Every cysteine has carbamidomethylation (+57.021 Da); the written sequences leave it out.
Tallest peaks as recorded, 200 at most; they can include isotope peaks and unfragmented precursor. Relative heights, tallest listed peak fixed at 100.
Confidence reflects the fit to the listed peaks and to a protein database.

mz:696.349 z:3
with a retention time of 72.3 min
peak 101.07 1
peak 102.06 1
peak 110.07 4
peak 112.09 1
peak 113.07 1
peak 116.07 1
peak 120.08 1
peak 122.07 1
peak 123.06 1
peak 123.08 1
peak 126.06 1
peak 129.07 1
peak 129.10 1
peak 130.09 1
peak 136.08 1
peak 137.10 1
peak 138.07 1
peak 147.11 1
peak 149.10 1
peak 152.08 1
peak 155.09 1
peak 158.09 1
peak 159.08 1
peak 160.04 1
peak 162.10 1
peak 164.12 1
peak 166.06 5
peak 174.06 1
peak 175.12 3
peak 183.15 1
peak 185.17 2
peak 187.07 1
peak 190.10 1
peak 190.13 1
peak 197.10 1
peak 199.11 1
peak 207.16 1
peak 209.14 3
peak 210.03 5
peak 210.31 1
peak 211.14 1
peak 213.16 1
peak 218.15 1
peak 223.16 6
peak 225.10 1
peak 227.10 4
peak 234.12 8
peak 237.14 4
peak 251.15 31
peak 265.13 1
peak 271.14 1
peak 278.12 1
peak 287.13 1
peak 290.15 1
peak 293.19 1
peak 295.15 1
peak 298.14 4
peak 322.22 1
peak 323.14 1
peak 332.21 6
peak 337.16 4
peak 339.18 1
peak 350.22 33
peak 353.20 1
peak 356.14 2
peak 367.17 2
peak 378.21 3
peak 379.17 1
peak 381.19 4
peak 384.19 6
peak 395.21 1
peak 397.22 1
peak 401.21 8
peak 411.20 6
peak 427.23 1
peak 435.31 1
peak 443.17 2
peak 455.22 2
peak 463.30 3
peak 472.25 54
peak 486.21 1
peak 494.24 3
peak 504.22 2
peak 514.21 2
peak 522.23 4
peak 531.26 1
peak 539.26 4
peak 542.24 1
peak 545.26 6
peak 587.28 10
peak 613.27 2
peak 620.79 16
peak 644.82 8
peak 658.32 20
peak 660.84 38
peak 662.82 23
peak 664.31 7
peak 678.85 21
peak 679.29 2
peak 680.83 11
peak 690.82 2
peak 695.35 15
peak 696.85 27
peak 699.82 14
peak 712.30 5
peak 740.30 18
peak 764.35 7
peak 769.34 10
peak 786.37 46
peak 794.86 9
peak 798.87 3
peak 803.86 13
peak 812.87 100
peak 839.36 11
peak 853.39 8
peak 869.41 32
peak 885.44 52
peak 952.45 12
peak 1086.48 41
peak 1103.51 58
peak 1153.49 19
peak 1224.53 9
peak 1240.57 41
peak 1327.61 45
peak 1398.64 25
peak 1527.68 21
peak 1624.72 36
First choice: LHVLPEASHW[Dioxidation]VQADAPER (prob. 90%)
Elemental formula: C92H139N27O29
Bonds covered: 15 of 17
From protein: AB hydrolase-1 domain-containing protein (CHLRE_12g540550v5, A0A2K3D6X9)
Position in protein: 348-365
Species: Chlamydomonas reinhardtii
Peaks accounted for: imm Q 101.07, imm E 102.06, imm H 110.07, imm R-NH3 112.09, y1-NH3 158.09, int. AS 159.08, y1 175.12, int. LP-CO 183.15, int. VL-CO 185.17, int. AD 187.07, int. SH-CO 197.10, int. PE-CO 199.11, int. HV-CO 209.14, int. LP 211.14, int. VL 213.16, a2 223.16, int. SH 225.10, int. PE 227.10, int. HV 237.14, b2 251.15, y2-NH3 287.13, int. PEA 298.14, a3 322.22, b3-H2O 332.21, b3 350.22, int. HW[Dioxidation] 356.14, y3-NH3 384.19, y3 401.21, a4 435.31, int. SHW[Dioxidation] 443.17, y4-NH3 455.22, b4 463.30, y4 472.25, int. ASHW[Dioxidation] 514.21, int. PEASH 522.23, int. SHW[Dioxidation]V 542.24, y5 587.28, y10²⁺ 620.79, y6 658.32, y11²⁺ 664.31, y12-H2O²⁺ 690.82, y12²⁺ 699.82, int. PEASHW[Dioxidation] 740.30, y13²⁺ 764.35, y7-NH3 769.34, y7 786.37, y14-H2O²⁺ 803.86, y14²⁺ 812.87, y15²⁺ 869.41, y8 885.44, y9-NH3 1086.48, y9 1103.51, y10 1240.57, y11 1327.61, y12 1398.64, y13 1527.68, y14 1624.72

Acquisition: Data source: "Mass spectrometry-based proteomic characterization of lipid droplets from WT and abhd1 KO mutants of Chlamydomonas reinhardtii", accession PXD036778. The sample is from Chlamydomonas reinhardtii. Experimental condition: material: isolated lipid droplets; treatment: nitrogen starvation; genotype: wild type. Proteins were digested with trypsin. Acquisition was done on Q Exactive HF.